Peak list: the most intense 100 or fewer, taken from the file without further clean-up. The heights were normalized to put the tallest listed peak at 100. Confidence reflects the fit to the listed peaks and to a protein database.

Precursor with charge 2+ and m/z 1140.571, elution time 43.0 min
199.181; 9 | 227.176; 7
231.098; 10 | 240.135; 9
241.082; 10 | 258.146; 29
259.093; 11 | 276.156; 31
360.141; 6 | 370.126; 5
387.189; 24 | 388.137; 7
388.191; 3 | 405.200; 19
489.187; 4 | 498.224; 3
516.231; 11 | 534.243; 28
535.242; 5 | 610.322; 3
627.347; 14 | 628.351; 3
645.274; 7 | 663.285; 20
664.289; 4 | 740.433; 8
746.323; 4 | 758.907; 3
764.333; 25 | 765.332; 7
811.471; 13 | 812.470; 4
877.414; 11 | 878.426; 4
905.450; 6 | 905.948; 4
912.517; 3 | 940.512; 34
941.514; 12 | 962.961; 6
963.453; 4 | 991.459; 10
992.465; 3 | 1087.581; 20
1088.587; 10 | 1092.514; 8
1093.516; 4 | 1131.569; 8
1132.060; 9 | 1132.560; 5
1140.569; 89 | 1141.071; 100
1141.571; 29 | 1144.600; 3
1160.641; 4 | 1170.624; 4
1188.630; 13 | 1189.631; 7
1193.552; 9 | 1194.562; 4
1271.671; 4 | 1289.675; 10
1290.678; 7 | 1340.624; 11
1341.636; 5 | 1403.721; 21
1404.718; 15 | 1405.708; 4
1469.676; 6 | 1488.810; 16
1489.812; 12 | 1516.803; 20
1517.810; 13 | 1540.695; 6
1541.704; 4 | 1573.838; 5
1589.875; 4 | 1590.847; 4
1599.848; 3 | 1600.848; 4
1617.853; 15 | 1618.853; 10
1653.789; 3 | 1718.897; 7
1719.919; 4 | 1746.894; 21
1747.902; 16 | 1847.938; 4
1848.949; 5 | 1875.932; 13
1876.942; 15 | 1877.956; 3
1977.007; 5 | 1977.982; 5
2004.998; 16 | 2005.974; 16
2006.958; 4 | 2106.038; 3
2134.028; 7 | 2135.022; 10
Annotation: 276.156: y2; 405.200: y3; 534.243: y4; 663.285: y5; 764.333: y6; 877.414: y7; 991.459: y8; 1092.514: y9; 1193.552: y10; 1340.624: y11; 1469.676: y12; 1540.695: y13; 1653.789: y14; 905.450: y15 2+; 962.961: y16 2+; 227.176: b2; 627.347: b5; 740.433: b6; 811.471: b7; 940.512: b8; 1087.581: b9; 1188.630: b10; 1289.675: b11; 1403.721: b12; 1516.803: b13; 758.907: b13 2+; 1617.853: b14; 1746.894: b15; 1875.932: b16; 2004.998: b17; 2134.028: b18; 258.146: y2-H2O; 387.189: y3-H2O; 516.231: y4-H2O; 645.274: y5-H2O; 746.323: y6-H2O; 610.322: b5-NH3; 1170.624: b10-H2O; 1271.671: b11-H2O; 1599.848: b14-H2O; 199.181: a2; 912.517: a8; 1160.641: a10; 1488.810: a13; 1718.897: a15; 1847.938: a16; 2106.038: a18; 1131.569: precursor-H2O 2+; 1140.569: precursor 2+; 231.098: internal-TE; 241.082: internal-EE-H2O; 259.093: internal-EE; 360.141: internal-TEE; 370.126: internal-EEE-H2O; 388.137: internal-EEE; 489.187: internal-TEEE; 388.191: y3-H2O 13C; 535.242: y4 13C; 628.351: b5 13C; 664.289: y5 13C; 765.332: y6 13C; 812.470: b7 13C; 878.426: y7 13C; 905.948: y15 2+ 13C; 941.514: b8 13C; 992.465: y8 13C; 1088.587: b9 13C; 1093.516: y9 13C; 1141.071: precursor 2+ 13C; 1141.571: precursor 2+ 13C2; 1189.631: b10 13C; 1194.562: y10 13C; 1290.678: b11 13C; 1341.636: y11 13C; 1404.718: b12 13C; 1489.812: a13 13C; 1517.810: b13 13C; 1541.704: y13 13C; 1600.848: b14-H2O 13C; 1618.853: b14 13C; 1747.902: b15 13C; 1848.949: a16 13C; 1876.942: b16 13C; 1877.956: b16 13C2; 2135.022: b18 13C
Top hit: LLEDRIAEFTTNLTEEEEK
Assignment confidence: 0.99
Lower-ranked matches: nothing close
Cleavages seen: 17 of 18; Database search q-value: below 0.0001; Species: Homo sapiens

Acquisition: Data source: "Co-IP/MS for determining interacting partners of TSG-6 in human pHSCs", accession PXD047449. organism=Homo sapiens. Proteolysis was carried out with trypsin. Fragmentation: HCD; instrument: Orbitrap Fusion.